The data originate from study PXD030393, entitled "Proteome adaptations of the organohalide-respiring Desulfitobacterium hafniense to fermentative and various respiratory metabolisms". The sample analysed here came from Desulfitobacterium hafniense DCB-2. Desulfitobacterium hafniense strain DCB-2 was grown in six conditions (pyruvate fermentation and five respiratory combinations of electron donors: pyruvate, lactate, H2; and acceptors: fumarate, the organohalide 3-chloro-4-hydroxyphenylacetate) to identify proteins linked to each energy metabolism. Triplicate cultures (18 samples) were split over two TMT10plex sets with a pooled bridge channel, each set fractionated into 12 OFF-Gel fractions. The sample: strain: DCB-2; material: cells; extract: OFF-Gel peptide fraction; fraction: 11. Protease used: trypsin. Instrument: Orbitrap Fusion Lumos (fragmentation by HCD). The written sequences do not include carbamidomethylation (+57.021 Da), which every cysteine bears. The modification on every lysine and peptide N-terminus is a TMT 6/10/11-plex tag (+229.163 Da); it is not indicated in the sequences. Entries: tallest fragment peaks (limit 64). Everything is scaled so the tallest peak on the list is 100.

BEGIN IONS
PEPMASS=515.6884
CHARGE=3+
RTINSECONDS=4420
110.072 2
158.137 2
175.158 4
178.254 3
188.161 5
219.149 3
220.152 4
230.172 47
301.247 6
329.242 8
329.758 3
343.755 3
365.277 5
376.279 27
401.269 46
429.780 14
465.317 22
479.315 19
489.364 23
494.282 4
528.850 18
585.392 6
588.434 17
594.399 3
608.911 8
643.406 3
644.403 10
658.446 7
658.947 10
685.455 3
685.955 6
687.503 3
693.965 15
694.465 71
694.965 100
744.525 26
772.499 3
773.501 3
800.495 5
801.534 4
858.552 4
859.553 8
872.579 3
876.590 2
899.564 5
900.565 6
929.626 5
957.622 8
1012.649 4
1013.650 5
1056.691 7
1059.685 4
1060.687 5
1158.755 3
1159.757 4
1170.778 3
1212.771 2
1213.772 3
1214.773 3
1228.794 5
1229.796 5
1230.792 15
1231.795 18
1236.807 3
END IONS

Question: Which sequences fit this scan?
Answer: VKDGVVIK, probability 0.99

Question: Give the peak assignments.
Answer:
tag ion: 230.172
b3^2: 401.269
y1: 376.279
y5: 744.525
y2: 489.364
b5^2: 479.315
b6^2: 528.850
y3: 588.434
b4^2: 429.780
b1: 329.242
b5: 957.622
y7^2: 608.911
y6: 859.553
b6: 1056.691
a1: 301.247
b7^2: 585.392
a5: 929.626
b3: 801.534
b4: 858.552
b2^2: 343.755
y4: 687.503

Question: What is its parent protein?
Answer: Molybdopterin oxidoreductase (Dhaf_1197, B8G140), residues 72 to 79.

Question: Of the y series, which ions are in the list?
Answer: y1, y2, y3, y4, y5, y6 and y7.

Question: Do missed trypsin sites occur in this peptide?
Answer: 1 left uncut: after K2.